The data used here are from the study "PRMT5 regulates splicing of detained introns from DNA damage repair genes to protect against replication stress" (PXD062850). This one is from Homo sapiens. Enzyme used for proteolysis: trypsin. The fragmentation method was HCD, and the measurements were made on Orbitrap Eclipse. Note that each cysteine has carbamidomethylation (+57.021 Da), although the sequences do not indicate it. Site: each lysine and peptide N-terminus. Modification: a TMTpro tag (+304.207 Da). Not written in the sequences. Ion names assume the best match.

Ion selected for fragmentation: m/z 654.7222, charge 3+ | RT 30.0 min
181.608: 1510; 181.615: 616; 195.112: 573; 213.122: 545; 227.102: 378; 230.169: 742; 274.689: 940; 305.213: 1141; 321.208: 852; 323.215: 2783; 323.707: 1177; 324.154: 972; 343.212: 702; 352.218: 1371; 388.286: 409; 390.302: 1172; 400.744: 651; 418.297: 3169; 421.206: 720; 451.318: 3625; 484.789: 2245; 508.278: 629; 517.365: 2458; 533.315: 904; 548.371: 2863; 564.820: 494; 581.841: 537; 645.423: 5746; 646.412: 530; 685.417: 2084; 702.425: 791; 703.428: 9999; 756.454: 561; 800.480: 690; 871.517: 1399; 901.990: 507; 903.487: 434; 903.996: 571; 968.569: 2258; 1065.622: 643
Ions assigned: {"451.32": "y1 +K", "548.37": "y2 +P", "274.69": "y2 2+", "645.42": "y3 +P", "323.22": "y3 2+", "871.52": "y5 +PE", "968.57": "y6 +P", "484.79": "y6 2+", "1065.62": "y7 +P", "533.32": "y7 2+", "581.84": "y8 2+ +P", "418.30": "b1 +L", "517.37": "b2 +V", "646.41": "b3 +E", "703.43": "b4 +G", "800.48": "b5 +P", "756.45": "y4-H2O", "685.42": "b4-H2O", "390.30": "a1", "195.11": "int(PP)", "227.10": "int(PE)", "324.15": "int(PPE)", "421.21": "int(PPPE)", "305.21": "tag ion"}
Candidates:
1. LVEGPPPPPEPPK (confidence 0.99)
Chemical formula: C80[13C]14H150N16[15N]4O24; Backbone bonds with an ion: 11 of 12; Source protein: Large ribosomal subunit protein uL22m (MRPL22, Q9NWU5); Location: 172-184; Precursor neutral mass: 1961.145 Da; Order not fixed by the main ion series: P9-E10